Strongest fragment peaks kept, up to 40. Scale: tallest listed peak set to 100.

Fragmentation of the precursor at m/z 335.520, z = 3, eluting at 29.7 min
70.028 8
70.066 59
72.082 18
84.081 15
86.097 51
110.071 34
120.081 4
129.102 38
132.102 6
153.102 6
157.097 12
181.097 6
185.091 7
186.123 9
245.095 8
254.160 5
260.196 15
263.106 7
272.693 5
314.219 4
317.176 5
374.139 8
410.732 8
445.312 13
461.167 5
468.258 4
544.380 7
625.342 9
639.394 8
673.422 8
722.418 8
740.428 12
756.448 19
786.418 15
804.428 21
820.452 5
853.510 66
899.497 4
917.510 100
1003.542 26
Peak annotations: 132.102 y1+, 260.196 y2+, 445.312 y4+, 544.380 y5+, 272.693 y5++, 673.422 y6+, 820.452 y7+, 410.732 y7++, 917.510 y8+, 185.091 b2+, 461.167 b4+, 853.510 y8-CH4SO+, 899.497 y8-H2O+, 157.097 a2+, 186.123 int. GK, 245.095 int. PM(+15.99), 314.219 int. GKK, 374.139 int. PM(+15.99)E, 70.066 immonium P, 72.082 immonium V, 84.081 immonium K-NH3, 86.097 immonium L/I
Candidates, best first: {"SPM(+15.99)EVGKKL": "almost certain"}
Matched intensity: 65%
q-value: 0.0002
Residues whose order the peaks leave open: G6-K7

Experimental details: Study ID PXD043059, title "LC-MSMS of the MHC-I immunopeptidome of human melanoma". The specimen is from Homo sapiens. Sample conditions: extract: MHC class I immunoprecipitated peptides. A protease was not used on the sample before the peptides were measured. Instrument of acquisition: orbitrap.